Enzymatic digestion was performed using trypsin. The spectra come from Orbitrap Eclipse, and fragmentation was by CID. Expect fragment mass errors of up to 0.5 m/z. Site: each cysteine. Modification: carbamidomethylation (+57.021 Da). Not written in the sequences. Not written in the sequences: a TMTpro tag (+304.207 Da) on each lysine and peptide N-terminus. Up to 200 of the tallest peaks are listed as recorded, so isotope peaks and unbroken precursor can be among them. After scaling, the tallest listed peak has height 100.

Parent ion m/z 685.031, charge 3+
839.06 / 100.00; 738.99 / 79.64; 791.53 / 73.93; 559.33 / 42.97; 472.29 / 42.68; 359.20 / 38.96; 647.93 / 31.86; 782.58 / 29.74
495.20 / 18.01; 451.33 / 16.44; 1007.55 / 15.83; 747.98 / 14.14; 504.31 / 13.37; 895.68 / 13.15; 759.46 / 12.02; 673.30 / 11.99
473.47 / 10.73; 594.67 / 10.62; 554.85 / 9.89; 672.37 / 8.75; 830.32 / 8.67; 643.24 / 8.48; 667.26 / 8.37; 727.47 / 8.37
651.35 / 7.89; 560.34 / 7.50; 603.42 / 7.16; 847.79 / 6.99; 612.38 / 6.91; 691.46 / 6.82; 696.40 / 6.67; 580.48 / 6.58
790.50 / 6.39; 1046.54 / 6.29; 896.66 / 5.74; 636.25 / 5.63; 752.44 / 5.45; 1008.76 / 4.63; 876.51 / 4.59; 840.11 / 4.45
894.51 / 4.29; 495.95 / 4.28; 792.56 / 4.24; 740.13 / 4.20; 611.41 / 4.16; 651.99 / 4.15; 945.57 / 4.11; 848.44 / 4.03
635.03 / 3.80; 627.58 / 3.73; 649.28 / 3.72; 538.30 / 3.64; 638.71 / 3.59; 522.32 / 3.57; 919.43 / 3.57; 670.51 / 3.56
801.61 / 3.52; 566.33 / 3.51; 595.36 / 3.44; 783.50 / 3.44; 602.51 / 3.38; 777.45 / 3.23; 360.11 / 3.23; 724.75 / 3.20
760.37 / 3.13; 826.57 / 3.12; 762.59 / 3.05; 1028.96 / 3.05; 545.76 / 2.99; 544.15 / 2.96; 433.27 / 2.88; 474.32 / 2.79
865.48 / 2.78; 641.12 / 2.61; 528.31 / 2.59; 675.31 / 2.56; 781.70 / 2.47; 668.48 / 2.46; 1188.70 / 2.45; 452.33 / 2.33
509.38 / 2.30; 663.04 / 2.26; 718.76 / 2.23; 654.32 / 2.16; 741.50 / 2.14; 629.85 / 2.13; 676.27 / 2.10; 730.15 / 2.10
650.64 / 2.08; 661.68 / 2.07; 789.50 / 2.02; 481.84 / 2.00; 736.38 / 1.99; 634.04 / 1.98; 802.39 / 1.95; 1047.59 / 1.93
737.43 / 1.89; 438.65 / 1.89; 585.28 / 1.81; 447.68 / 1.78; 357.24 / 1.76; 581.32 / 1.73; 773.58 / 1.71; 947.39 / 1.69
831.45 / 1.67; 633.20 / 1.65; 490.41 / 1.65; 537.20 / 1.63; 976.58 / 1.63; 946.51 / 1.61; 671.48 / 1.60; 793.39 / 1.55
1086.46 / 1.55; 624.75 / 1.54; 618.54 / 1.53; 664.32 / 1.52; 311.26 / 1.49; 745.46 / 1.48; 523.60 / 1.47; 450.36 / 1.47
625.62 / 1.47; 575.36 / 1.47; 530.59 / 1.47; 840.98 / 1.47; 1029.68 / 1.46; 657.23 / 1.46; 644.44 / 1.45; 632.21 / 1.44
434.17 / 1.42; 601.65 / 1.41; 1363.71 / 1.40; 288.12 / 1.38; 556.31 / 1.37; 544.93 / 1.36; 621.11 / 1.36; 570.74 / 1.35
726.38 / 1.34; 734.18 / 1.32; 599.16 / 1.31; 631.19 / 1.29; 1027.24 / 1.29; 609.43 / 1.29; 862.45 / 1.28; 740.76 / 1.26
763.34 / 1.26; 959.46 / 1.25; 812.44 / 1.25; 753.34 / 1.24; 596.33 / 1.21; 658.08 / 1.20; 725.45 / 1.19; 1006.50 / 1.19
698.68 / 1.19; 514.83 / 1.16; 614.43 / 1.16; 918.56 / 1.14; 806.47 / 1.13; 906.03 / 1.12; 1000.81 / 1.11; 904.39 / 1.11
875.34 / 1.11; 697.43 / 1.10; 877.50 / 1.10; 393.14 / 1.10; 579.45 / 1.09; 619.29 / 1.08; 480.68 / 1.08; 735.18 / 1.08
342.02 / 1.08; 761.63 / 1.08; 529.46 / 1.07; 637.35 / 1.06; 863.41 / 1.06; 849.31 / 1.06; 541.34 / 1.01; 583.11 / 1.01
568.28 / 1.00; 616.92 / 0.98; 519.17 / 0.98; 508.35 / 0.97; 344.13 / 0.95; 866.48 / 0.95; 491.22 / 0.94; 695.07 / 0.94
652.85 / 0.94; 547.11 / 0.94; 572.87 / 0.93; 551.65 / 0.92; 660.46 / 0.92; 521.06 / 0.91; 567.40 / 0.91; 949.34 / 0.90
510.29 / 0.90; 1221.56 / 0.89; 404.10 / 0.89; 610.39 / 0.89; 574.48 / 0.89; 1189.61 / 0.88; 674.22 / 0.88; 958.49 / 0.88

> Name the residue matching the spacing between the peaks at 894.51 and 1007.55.
They sit 113.04 apart, and that matches leucine or isoleucine (L/I) (residue mass 113.08).

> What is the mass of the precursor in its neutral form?
Computed: 2052.071 Da. Method: (m/z − 1.00728) × 3.

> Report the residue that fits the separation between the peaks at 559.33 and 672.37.
The residue mass of leucine or isoleucine (L/I) is 113.08, which matches the gap of 113.04.

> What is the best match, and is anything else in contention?
EFDPTITDASLSLPSR
Est. probability: 99%
Other contenders: none

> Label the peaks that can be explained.
y3 359.20
y4 472.29
y5 559.33
y6 672.37
y7 759.46
y9 945.57
y10 1046.54
y11++ 580.48
b3 696.40
b5 894.51
b6 1007.55
b6++ 504.31
b7++ 554.85
b9++ 647.93
b11++ 747.98
b12++ 791.53
b11-H2O++ 738.99
b12-H2O++ 782.58
b13-H2O++ 839.06
y3 isotope 360.11
y5 isotope 560.34
b3 isotope 697.43
y7 isotope 760.37
y9 isotope 946.51
y10 isotope 1047.59

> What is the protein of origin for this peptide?
Caldesmon (CALD1, Q05682), residues 120 to 135.